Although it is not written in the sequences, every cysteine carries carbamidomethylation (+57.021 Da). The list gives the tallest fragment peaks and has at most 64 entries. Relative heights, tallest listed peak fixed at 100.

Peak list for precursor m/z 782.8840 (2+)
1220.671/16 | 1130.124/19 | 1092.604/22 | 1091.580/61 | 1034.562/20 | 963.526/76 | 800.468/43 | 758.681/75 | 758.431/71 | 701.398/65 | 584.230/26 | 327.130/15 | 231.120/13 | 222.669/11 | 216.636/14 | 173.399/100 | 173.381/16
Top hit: ENTEGAYVGEGGLLR - probable, 90%
Calculated mass: 1563.7529 Da | Precursor mass error: +0.3 ppm | Share of listed intensity explained: 46% | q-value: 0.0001 | From protein: 3-isopropylmalate dehydrogenase (leuB, A0A0D8FWL2) | Location: 126-140 | Species: Ferrimicrobium acidiphilum | Observed mass: 1563.753 Da
Peak assignments:
1220.671/16 "?" | 1130.124/19 "?" | 1092.604/22 "?" | 1091.580/61 "y11" | 1034.562/20 "y10" | 963.526/76 "y9" | 800.468/43 "y8" | 758.681/75 "?" | 758.431/71 "?" | 701.398/65 "y7" | 584.230/26 "b6-H2O" | 327.130/15 "b3-H2O" | 231.120/13 "?" | 222.669/11 "?" | 216.636/14 "?" | 173.399/100 "?" | 173.381/16 "?"

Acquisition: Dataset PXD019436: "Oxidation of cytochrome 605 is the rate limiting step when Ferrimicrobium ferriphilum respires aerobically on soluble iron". Source organism: Ferrimicrobium acidiphilum DSM 19497. Sample details: run type: fraction series; strain: DSM 19497; material: cells; fraction: basic reverse phase fraction 05. The proteins had been digested by trypsin. Instrument = Orbitrap Fusion; fragmentation = HCD.